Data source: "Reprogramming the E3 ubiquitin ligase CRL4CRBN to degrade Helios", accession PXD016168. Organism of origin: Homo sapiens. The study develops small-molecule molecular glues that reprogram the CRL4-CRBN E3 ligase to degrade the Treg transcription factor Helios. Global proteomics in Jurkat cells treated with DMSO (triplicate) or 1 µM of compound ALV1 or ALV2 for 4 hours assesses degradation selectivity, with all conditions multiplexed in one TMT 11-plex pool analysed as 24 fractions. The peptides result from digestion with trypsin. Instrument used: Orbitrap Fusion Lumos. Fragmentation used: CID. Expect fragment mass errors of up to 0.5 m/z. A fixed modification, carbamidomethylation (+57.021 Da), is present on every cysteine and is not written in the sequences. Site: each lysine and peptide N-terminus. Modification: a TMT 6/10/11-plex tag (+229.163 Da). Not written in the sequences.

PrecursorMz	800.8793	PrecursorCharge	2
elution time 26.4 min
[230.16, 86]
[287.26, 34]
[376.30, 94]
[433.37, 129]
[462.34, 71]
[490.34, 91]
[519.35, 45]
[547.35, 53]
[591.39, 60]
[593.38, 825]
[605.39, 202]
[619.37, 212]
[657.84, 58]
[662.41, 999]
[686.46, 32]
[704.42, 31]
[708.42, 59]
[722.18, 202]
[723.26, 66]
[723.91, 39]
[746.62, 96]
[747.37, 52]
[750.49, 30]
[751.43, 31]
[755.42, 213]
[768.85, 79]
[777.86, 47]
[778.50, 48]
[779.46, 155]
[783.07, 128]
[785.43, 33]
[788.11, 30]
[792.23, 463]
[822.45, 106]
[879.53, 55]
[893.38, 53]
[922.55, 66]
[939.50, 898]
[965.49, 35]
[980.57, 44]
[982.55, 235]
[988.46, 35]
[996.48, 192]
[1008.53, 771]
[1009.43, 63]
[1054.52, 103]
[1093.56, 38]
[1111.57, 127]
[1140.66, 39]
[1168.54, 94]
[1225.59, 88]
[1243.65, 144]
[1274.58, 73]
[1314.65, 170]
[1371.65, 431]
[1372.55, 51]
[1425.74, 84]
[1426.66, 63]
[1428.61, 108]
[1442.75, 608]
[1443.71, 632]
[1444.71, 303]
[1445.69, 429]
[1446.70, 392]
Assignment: GPYDCGECGK - confident, 99%
PTMs: only the fixed ones
Calculated mass: 1599.7427 Da
Share of listed intensity explained: 47%
Bonds covered: 8 of 9
Stretches of unproven order: P2-Y3
What each peak is:
[230.16, 86] "?"
[287.26, 34] "b1"
[376.30, 94] "y1"
[433.37, 129] "y2"
[462.34, 71] "?"
[490.34, 91] "?"
[519.35, 45] "a3"
[547.35, 53] "b3"
[591.39, 60] "?"
[593.38, 825] "y3"
[605.39, 202] "?"
[619.37, 212] "?"
[657.84, 58] "y9(2+)"
[662.41, 999] "b4"
[686.46, 32] "?"
[704.42, 31] "y4-18"
[708.42, 59] "?"
[722.18, 202] "?"
[723.26, 66] "?"
[723.91, 39] "?"
[746.62, 96] "?"
[747.37, 52] "?"
[750.49, 30] "?"
[751.43, 31] "?"
[755.42, 213] "?"
[768.85, 79] "?"
[777.86, 47] "?"
[778.50, 48] "?"
[779.46, 155] "y5"
[783.07, 128] "?"
[785.43, 33] "?"
[788.11, 30] "?"
[792.23, 463] "precursor-18(2+)"
[822.45, 106] "b5"
[879.53, 55] "b6"
[893.38, 53] "?"
[922.55, 66] "y6-17"
[939.50, 898] "y6"
[965.49, 35] "?"
[980.57, 44] "a7"
[982.55, 235] "?"
[988.46, 35] "?"
[996.48, 192] "?"
[1008.53, 771] "b7"
[1009.43, 63] "b7 iso1"
[1054.52, 103] "y7"
[1093.56, 38] "?"
[1111.57, 127] "?"
[1140.66, 39] "?"
[1168.54, 94] "b8"
[1225.59, 88] "b9"
[1243.65, 144] "?"
[1274.58, 73] "?"
[1314.65, 170] "y9"
[1371.65, 431] "?"
[1372.55, 51] "?"
[1425.74, 84] "?"
[1426.66, 63] "?"
[1428.61, 108] "?"
[1442.75, 608] "?"
[1443.71, 632] "?"
[1444.71, 303] "?"
[1445.69, 429] "?"
[1446.70, 392] "?"